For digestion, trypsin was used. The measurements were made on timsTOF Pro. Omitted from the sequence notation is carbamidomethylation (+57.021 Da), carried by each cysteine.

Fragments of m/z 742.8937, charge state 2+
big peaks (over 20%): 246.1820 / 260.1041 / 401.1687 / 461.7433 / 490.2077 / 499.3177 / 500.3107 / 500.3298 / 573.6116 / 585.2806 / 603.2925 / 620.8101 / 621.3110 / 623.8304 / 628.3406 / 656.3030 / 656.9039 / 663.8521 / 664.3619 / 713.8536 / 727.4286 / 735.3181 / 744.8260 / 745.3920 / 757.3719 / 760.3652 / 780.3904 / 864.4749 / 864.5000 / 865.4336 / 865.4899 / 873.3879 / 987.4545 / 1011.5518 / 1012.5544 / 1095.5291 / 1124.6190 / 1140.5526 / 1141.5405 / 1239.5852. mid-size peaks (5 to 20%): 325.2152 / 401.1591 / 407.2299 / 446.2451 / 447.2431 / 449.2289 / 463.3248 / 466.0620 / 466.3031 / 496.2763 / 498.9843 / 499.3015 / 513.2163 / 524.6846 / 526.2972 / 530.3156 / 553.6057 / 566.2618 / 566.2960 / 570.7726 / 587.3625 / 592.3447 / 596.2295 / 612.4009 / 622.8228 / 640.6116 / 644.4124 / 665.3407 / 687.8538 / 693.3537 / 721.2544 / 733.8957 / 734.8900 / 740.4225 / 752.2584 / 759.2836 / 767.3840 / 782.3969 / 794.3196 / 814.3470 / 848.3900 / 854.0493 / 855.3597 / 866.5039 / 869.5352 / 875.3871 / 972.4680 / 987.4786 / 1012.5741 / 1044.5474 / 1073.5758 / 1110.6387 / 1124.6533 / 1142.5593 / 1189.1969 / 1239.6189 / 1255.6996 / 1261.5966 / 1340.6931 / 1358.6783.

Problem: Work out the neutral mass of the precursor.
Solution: 1483.773 Da, calculated as (m/z − 1.00728) × 2.

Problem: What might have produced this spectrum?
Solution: GTAMIFHDIPGVVK - 0.99

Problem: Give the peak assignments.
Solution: y2 246.1820; y5 499.3177; b11++ 570.7726; b6-H2O 603.2925; y6 612.4009; b6 621.3110; y11++ 628.3406; y7 727.4286; p-H2O++ 733.8957; y8 864.5000; b8 873.3879; y9 1011.5518; y9 13C 1012.5544; y10 1124.6533; b11 1140.5526; b12 1239.6189; y11 1255.6996

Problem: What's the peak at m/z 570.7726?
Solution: m/z 570.7726, ion b11++, the first 11 residues (GTAMIFHDIPG), charge 2+.

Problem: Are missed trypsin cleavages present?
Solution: Count: 0.

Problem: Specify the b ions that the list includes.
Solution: b6, b8, b11 and b12.

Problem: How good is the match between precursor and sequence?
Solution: -8.7 ppm, based on a calculated m/z of 742.9001.